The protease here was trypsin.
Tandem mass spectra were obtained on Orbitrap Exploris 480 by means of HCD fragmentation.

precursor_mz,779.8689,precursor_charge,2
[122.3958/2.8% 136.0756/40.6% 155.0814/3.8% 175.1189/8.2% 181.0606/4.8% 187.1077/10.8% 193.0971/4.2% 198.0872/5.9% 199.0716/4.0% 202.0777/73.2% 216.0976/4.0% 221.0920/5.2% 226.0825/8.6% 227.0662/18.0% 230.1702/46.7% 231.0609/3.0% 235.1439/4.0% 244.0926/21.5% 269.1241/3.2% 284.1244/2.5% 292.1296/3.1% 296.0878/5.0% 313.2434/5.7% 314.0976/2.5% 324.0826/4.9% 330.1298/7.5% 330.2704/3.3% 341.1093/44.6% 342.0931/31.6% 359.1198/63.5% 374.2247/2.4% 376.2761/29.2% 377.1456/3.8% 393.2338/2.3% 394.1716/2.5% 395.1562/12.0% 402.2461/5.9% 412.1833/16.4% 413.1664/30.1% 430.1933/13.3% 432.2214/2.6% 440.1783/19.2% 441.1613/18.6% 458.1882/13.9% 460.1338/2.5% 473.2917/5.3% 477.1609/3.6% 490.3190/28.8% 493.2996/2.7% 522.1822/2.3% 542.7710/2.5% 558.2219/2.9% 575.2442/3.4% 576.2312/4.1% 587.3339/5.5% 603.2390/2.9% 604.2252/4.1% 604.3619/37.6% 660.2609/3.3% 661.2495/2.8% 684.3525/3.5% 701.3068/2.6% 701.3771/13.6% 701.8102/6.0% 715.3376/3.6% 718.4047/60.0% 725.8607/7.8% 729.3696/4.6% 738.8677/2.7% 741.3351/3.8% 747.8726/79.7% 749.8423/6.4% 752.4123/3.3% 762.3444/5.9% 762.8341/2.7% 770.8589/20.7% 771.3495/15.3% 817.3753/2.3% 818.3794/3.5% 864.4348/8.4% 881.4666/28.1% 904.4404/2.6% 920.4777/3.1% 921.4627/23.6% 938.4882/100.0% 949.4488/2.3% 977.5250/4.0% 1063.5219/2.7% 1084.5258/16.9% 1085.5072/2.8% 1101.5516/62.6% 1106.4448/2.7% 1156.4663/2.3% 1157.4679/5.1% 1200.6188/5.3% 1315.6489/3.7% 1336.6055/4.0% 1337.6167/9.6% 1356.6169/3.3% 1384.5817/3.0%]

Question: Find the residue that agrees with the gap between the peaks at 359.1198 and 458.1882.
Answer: Difference 99.0684, in line with valine (V) (residue mass 99.0684).

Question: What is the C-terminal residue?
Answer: That is lysine (K).

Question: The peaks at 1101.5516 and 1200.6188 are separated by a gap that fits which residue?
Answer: Subtraction gives 99.0672, which matches the residue mass of valine (V) (99.0684).

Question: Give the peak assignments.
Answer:
* 136.0756 = imm Y
* 193.0971 = int(YG-CO)
* 216.0976 = a2
* 221.0920 = int(YG)
* 226.0825 = b2-H2O
* 227.0662 = b2-NH3
* 230.1702 = cleaved tag
* 231.0609 = int(DD)
* 244.0926 = b2
* 330.1298 = int(DDV)
* 341.1093 = b3-H2O
* 342.0931 = b3-NH3
* 359.1198 = b3
* 376.2761 = y1
* 430.1933 = a4
* 440.1783 = b4-H2O
* 441.1613 = b4-NH3
* 458.1882 = b4
* 473.2917 = y2-NH3
* 490.3190 = y2
* 542.7710 = y7-NH3(2+)
* 587.3339 = y3-NH3
* 603.2390 = b5-H2O
* 604.2252 = b5-NH3
* 604.3619 = y3
* 660.2609 = b6-H2O
* 661.2495 = b6-NH3
* 701.3771 = y4-NH3
* 718.4047 = y4
* 770.8589 = p-H2O(2+)
* 864.4348 = y5-NH3
* 881.4666 = y5
* 921.4627 = y6-NH3
* 938.4882 = y6
* 1084.5258 = y7-NH3
* 1101.5516 = y7
* 1200.6188 = y8
* 1315.6489 = y9

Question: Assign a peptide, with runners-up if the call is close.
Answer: QDDVYGYNNNK(tmt)
Match confidence: 99%
Alternative assignments: none found

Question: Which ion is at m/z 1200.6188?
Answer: The ion y8 gives the peak at m/z 1200.6188; it corresponds to the last 8 residues (VYGYNNNK), charge 1+.

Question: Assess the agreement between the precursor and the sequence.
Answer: -1.9 ppm, based on a calculated m/z of 779.8704.